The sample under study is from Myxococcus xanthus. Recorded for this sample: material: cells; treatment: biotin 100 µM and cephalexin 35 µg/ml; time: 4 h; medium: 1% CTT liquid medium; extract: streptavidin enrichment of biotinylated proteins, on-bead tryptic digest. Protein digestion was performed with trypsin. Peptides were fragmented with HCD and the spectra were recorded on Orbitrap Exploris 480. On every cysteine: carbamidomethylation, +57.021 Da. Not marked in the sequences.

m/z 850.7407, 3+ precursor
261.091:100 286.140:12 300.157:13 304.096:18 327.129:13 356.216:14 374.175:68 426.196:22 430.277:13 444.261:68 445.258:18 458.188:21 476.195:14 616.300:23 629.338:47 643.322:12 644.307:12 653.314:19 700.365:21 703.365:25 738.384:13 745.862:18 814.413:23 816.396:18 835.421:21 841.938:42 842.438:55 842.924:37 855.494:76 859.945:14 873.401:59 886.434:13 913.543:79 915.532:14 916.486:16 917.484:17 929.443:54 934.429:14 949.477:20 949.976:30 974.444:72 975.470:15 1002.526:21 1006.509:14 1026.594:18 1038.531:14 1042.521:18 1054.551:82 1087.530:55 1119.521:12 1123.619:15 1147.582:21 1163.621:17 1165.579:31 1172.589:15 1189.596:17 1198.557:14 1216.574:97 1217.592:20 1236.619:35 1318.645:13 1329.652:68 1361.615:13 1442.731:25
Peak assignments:
y4 444.26
b5-H2O 458.19
b5 476.20
y6 629.34
y7 700.37
y8 814.41
y9 929.44
b9 934.43
y10 1042.52
y11-NH3 1172.59
y11 1189.60
y12 1318.65
b13 1361.62
Candidate: SGTTEPFDVGQLEFIDNAGQPATR - fairly confident, 90%
Precursor mass error: -1.2 ppm
Share of listed intensity explained: 18%
Cleavages seen: 10 of 23
Protein match: DAGKc domain-containing protein (MXAN_4683, Q1D3C4)
Location: 119-142
Observed mass: 2549.200 Da